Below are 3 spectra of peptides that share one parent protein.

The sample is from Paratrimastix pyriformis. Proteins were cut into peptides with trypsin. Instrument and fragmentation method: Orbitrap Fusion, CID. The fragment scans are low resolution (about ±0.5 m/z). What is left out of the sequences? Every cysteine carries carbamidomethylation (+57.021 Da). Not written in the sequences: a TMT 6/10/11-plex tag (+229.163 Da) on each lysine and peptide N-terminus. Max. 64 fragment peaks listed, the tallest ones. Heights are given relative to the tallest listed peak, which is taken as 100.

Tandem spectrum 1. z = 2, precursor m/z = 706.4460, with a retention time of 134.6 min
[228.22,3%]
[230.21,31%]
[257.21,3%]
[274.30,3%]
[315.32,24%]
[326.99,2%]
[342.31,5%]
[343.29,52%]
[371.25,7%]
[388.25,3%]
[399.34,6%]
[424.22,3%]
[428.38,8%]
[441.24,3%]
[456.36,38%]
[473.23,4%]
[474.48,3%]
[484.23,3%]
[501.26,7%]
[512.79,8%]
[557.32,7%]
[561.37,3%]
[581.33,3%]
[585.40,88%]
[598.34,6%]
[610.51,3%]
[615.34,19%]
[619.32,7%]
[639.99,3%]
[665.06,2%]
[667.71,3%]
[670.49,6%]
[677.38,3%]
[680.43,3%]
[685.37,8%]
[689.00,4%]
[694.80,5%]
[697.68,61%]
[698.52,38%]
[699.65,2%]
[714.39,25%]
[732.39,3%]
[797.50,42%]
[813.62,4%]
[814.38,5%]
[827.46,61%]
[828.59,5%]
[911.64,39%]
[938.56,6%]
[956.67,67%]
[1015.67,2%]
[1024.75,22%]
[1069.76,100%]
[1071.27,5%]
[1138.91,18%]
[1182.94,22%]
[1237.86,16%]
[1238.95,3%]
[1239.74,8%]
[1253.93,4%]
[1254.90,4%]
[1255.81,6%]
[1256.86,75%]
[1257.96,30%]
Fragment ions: 257.21 [y2-NH3]; 274.30 [y2]; 315.32 [a1]; 343.29 [b1]; 371.25 [y3-NH3]; 388.25 [y3]; 428.38 [a2]; 456.36 [b2]; 484.23 [y4-NH3]; 501.26 [y4]; 557.32 [a3]; 585.40 [b3]; 598.34 [y5-NH3]; 615.34 [y5]; 670.49 [a4]; 680.43 [b4-H2O]; 697.68 [p-H2O²⁺]; 714.39 [y6]; 797.50 [b5]; 827.46 [y7]; 828.59 [y7 13C]; 911.64 [b6]; 938.56 [y8-H2O]; 956.67 [y8]; 1024.75 [b7]; 1069.76 [y9]; 1138.91 [b8]; 1237.86 [b9]; 1238.95 [b9 13C]
Sequence: LLEIVNLNVR, very high, 99%

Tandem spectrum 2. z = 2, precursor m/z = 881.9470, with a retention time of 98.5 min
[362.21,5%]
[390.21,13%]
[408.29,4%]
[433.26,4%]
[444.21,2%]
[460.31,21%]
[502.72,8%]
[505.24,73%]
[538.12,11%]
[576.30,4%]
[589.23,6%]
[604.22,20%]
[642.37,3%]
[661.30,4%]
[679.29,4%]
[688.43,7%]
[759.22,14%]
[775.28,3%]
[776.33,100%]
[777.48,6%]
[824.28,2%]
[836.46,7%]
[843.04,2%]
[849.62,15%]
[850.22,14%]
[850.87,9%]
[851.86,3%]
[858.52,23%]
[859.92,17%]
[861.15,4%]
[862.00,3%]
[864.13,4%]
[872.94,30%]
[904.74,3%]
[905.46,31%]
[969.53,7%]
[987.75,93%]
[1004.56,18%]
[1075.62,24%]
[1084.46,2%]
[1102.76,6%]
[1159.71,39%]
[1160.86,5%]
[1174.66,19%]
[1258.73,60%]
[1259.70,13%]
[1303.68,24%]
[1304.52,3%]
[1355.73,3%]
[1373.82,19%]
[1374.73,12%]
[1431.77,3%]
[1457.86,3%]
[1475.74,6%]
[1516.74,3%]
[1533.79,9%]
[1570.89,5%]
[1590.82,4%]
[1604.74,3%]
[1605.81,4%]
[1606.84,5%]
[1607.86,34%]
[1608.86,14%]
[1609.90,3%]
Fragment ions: 362.21 [a1]; 390.21 [b1]; 460.31 [y4]; 505.24 [b2]; 576.30 [a3]; 604.22 [b3]; 661.30 [b4]; 688.43 [y6]; 776.33 [b5]; 777.48 [b5 13C]; 858.52 [y8]; 872.94 [p-H2O²⁺]; 905.46 [b6]; 969.53 [y9-H2O]; 987.75 [y9]; 1004.56 [b7]; 1075.62 [b8]; 1102.76 [y10]; 1159.71 [y11]; 1160.86 [y11 13C]; 1174.66 [b9]; 1258.73 [y12]; 1259.70 [y12 13C]; 1303.68 [b10]; 1304.52 [b10 13C]; 1355.73 [y13-H2O]; 1373.82 [y13]; 1374.73 [b11]; 1457.86 [b12-H2O]; 1475.74 [b12]; 1570.89 [b13-H2O]
Sequence: CDVGDEVAVEATLR, very high, 99%

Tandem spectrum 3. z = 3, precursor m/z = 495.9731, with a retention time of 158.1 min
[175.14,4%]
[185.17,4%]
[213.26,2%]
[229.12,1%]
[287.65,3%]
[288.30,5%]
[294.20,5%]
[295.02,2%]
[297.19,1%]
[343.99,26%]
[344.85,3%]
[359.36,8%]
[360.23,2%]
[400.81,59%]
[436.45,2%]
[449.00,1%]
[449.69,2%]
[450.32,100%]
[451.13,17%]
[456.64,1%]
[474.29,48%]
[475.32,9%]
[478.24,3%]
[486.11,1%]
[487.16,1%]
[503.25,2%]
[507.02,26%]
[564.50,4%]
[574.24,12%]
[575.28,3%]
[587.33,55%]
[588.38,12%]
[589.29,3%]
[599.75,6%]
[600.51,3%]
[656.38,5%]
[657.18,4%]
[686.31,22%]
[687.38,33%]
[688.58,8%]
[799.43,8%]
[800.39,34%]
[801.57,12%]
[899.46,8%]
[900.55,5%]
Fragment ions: 175.14 [y1]; 288.30 [y2]; 294.20 [y5²⁺]; 343.99 [y6²⁺]; 359.36 [y3]; 360.23 [y3 13C]; 450.32 [b6²⁺]; 474.29 [y4]; 503.25 [b2]; 507.02 [b7²⁺]; 564.50 [b8²⁺]; 574.24 [b3]; 575.28 [b3 13C]; 587.33 [y5]; 588.38 [y5 13C]; 599.75 [b9²⁺]; 656.38 [b10²⁺]; 686.31 [y6]; 687.38 [b4]; 799.43 [y7]; 800.39 [b5]; 801.57 [b5 13C]; 899.46 [b6]; 900.55 [b6 13C]
Sequence: LCALLVLDALR, very high, 99%

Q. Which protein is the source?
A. Highly reducing polyketide synthase sdnO (PAPYR_8743, A0ABQ8UFG9).